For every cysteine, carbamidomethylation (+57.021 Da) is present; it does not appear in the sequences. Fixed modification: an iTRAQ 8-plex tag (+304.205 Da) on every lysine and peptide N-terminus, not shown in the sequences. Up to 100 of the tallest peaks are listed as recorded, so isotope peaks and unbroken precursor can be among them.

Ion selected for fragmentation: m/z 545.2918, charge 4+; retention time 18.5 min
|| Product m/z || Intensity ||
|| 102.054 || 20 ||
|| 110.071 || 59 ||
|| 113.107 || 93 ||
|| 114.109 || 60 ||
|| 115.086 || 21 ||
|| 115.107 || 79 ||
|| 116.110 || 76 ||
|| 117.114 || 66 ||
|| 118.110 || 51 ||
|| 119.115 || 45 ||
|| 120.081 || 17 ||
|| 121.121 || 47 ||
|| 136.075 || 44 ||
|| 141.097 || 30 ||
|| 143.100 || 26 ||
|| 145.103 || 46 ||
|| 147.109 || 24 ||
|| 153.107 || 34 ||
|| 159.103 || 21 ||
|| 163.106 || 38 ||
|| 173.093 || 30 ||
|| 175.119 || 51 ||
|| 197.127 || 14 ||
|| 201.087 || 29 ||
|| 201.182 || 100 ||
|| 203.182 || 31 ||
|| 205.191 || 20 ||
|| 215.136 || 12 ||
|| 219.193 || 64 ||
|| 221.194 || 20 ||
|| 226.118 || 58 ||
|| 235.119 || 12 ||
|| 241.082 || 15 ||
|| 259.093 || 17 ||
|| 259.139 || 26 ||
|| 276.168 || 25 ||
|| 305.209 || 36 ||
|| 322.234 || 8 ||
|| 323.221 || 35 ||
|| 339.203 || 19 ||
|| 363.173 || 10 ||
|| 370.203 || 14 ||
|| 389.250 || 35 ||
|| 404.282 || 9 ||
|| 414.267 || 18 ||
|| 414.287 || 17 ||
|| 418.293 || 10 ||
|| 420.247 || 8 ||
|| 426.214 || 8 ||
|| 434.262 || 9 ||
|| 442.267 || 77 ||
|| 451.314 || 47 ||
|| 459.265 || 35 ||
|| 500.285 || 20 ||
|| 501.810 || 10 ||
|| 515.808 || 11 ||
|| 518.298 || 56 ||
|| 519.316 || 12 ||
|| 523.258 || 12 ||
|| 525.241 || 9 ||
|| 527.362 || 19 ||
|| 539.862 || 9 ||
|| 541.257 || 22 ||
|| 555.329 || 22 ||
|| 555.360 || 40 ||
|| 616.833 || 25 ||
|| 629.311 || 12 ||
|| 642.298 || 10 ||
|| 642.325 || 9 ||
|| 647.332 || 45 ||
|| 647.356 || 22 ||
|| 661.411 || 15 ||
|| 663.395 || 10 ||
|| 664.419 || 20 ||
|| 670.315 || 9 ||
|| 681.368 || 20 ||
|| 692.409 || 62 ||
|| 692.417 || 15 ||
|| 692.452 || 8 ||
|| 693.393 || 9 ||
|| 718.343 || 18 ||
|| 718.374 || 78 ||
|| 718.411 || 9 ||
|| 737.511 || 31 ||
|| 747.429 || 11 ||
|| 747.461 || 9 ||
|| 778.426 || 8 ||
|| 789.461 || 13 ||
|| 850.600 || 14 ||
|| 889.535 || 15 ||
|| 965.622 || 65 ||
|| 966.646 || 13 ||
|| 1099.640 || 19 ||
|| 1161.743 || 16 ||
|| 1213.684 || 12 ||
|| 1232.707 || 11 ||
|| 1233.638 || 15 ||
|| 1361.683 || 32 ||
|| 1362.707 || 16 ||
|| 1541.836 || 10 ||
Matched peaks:
175.119  y1 +R
276.168  y2 +T
389.250  y3 +L
518.298  y4 +E
647.332  y5 +E
718.374  y6 +A
442.267  b1 +H
555.360  b2 +I
692.417  b3 +H
789.461  b4 +P
459.265  b5²⁺ +Q
515.808  b6²⁺ +L
616.833  b8²⁺ +SD
681.368  b9²⁺ +E
259.139  y2-NH3
500.285  y4-H2O
1099.640  b7-H2O
527.362  a2
664.419  a3
339.203  int PQL
102.054  imm. E
110.071  imm. H
113.107  reporter
114.109  reporter
115.107  reporter
116.110  reporter
117.114  reporter
118.110  reporter
119.115  reporter
121.121  reporter
What it could be: {"HIHPQLSDEVAEELTR": "99%"}
Molecular formula: C87[13C]7H152N27[15N]O31
Theoretical neutral mass: 2177.1383 Da
Intensity explained: 45%
Bond coverage: 14 of 15
Precursor neutral mass: 2177.138 Da
Order not fixed by the main ion series: S7-D8

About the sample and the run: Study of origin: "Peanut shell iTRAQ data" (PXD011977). The sample derives from Arachis hypogaea. Sample details: run type: fraction series; material: shell; extract: high-pH reversed-phase peptide fraction; itraq channels: mixed treatment conditions. The proteins were cleaved with trypsin. The mass spectrometer used for acquisition was TripleTOF 5600.